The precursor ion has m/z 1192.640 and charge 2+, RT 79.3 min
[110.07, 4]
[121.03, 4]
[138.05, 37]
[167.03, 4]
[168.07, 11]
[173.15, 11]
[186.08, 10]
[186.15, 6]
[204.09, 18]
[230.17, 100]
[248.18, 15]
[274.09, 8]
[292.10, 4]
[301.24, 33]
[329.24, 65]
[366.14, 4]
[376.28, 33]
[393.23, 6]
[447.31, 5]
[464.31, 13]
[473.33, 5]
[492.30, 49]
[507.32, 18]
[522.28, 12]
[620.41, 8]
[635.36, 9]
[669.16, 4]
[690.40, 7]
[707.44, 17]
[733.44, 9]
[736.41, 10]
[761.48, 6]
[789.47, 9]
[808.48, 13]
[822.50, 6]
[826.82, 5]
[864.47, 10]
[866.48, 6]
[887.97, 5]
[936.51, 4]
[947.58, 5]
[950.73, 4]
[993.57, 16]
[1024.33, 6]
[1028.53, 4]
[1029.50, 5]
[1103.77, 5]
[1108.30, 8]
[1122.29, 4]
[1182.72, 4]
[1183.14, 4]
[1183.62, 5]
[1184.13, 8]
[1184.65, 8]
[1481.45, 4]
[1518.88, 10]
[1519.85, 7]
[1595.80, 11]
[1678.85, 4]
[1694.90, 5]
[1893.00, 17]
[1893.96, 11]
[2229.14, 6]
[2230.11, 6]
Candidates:
#1 (tmt)-VYPTVNC(cam)QSLGQTSLMK(tmt)	0.99
Chemical formula: C98[13C]8H176N24[15N]2O31S2; Monoisotopic mass: 2383.2645 Da; Bond coverage: 10 of 16; Source protein: Thiol proteinase inhibitor (KNG1, A0A140T8C8); Location: 356-372; Species: Bos taurus; Residues the ladder does not order: P3-T4, N6-L10, G11-Q12
Peak annotations:
* 376.28 = y1 +K(tmt)
* 507.32 = y2 +M
* 620.41 = y3 +L
* 707.44 = y4 +S
* 808.48 = y5 +T
* 993.57 = y7 +GQ
* 1595.80 = y12
* 1694.90 = y13 +V
* 1893.00 = y15 +PT
* 1028.53 = y16 2+ +Y
* 329.24 = b1 +(tmt)-V
* 492.30 = b2 +Y
* 690.40 = b4 +PT
* 789.47 = b5 +V
* 301.24 = a1
* 464.31 = a2
* 761.48 = a5
* 1183.62 = p-H2O 2+
* 1184.13 = p-NH3 2+
* 230.17 = cleaved tag

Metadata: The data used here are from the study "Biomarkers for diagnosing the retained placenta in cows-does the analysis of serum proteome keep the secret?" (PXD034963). Organism: Bos taurus. Sample conditions: material: serum; time: 12-24 h after calving; mixed groups: retained placenta and physiologic puerperium samples plus pooled internal standard. For digestion, trypsin was used. Run on Q Exactive.